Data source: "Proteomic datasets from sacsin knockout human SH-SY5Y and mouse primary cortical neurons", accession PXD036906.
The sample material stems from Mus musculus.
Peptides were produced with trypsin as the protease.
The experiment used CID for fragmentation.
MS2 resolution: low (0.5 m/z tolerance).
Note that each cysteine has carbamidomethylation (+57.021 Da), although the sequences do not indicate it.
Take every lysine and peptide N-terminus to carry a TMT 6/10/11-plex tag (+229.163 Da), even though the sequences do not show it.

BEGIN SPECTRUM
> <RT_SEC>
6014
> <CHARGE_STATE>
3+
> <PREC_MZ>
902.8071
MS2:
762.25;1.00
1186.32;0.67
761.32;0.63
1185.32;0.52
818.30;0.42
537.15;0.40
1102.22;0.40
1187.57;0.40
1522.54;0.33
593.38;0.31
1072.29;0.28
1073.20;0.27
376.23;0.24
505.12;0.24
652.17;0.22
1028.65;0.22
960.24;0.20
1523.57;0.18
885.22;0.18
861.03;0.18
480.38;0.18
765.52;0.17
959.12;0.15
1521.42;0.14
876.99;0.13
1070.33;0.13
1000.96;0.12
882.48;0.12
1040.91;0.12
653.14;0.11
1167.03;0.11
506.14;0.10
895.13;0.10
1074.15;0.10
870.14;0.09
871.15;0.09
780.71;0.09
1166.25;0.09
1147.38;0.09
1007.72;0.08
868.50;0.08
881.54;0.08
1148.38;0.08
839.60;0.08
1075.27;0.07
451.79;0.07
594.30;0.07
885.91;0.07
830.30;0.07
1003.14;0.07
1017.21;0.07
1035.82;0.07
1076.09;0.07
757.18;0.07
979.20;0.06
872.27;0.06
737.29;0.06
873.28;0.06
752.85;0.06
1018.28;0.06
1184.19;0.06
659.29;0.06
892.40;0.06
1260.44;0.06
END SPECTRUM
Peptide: QEESQAGIIPQLCEELFEK (highly likely)
Formula: C113[13C]8H194N26[15N]2O39S; Precursor mass error: +0.3 ppm; Species: Mus musculus; Neutral mass: 2705.399 Da
Ions assigned: y1 (376.23), y2 (505.12), y3 (652.17), y10 (1521.42), y10^2+ (761.32), y11^2+ (818.30), b7 (959.12), b8 (1072.29), b9 (1185.32), b9^2+ (593.38), b12^2+ (762.25), b6-NH3 (885.22), y2 M+1 (506.14), y3 M+1 (653.14)